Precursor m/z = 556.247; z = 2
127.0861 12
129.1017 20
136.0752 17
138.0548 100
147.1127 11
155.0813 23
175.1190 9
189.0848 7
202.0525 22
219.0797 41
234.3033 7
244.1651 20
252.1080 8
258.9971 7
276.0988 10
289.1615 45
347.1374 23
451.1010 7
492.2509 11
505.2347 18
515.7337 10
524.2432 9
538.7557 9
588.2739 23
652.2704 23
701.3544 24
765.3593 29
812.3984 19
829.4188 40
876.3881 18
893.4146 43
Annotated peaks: y1 +R 175.12, y2 +N 289.16, y4 +TD 505.23, y5 +M(ox) 652.27, y6 +L 765.36, y7 +Q 893.41, b2 +AM(ox) 219.08, b3 +Q 347.14, y5-64 588.27, y6-64 701.35, y7-64 829.42, y7-17 876.39, b2-64 155.08
Plausible peptides:
  AM(ox)QLM(ox)TDNR (confidence 0.99)
Elemental formula: C42H74N14O17S2; Calculated monoisotopic mass: 1110.4798 Da; Bonds covered: 6 of 8; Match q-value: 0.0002; Residues whose order the peaks leave open: A1-M2, T6-D7

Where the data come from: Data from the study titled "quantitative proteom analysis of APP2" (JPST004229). The sample material stems from Arabidopsis thaliana. Proteins were digested with trypsin. The peptide ions were fragmented by HCD; the mass spectrometer was Orbitrap Exploris 480.